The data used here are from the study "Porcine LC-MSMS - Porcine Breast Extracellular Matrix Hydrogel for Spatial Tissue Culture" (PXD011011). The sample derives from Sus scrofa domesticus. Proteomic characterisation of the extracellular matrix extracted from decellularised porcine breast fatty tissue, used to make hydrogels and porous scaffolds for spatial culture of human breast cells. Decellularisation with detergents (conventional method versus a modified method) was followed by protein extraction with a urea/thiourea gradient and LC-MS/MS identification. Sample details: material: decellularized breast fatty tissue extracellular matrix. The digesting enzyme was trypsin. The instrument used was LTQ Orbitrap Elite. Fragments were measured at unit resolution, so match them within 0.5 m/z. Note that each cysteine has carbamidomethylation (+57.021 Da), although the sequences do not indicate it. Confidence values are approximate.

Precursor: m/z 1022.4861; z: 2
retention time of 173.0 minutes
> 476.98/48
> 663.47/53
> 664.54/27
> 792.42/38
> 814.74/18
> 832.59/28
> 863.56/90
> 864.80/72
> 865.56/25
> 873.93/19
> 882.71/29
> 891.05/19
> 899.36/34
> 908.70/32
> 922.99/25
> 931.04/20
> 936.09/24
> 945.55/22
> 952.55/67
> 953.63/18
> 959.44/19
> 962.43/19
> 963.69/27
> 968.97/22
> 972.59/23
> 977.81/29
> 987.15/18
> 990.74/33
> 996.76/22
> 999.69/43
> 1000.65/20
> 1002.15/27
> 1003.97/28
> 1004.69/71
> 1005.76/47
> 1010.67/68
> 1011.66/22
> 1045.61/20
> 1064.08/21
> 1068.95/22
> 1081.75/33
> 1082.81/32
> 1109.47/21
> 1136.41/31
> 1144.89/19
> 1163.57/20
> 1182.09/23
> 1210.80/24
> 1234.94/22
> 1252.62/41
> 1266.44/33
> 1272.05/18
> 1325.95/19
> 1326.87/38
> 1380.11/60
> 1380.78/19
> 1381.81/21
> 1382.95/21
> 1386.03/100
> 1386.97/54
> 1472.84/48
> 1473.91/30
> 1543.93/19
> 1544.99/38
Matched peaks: 663.47 = y5; 792.42 = y6; 863.56 = y7; 1010.67 = y8; 1081.75 = y9; 1210.80 = y10; 1325.95 = y11; 1472.84 = y12; 1543.93 = y13; 908.70 = y16++; 963.69 = b9; 1252.62 = b12; 1381.81 = b13; 945.55 = b9-H2O; 1163.57 = b11-H2O; 664.54 = y5 isotope; 1011.66 = y8 isotope; 1382.95 = b13 isotope; 1473.91 = y12 isotope
Assignment: DLSGQAFDEAFAEFQQLK, 99%
Modified residues: none | Molecular formula: C92H134N22O31 | Theoretical neutral mass: 2042.9585 Da | Mass error: -0.4 ppm | Share of listed intensity explained: 31% | Bond coverage: 10 of 17 | Neutral mass: 2042.958 Da | Order not fixed by the main ion series: D1-L2, S3-Q5, F14-K18